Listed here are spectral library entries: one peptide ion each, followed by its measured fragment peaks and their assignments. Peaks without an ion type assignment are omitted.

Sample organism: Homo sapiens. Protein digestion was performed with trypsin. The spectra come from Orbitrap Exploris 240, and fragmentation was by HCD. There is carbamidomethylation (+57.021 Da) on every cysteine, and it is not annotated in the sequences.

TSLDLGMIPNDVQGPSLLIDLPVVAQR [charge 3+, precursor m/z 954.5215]
201.124:6.6 <internal-SL> | 212.103:9.1 <internal-PN> | 286.140:7.5 <internal-DLG>
327.131:24.4 <internal-PND> | 374.216:18.2 <y3+> | 417.195:14.9 <b4+>
426.201:19.5 <internal-PNDV> | 530.280:8.0 <b5+> | 554.257:22.4 <internal-PNDVQ>
569.297:12.2 <b6-H2O+> | 669.406:100.0 <y6+> | 700.326:14.6 <b7-H2O+>
718.345:32.5 <b7+> | 782.491:61.7 <y7+> | 813.421:20.2 <b8-H2O+>
831.439:30.8 <b8+> | 897.515:85.4 <y8+> | 1010.598:73.5 <y9+>
1016.078:7.7 <y19++> | 1123.682:53.1 <y10+> | 1420.859:17.9 <y13+>
1421.858:20.6 <y13+ M+1> | 1477.870:30.8 <y14+> | 1605.916:12.3 <y15+>
Estimated confidence: very strong, 99%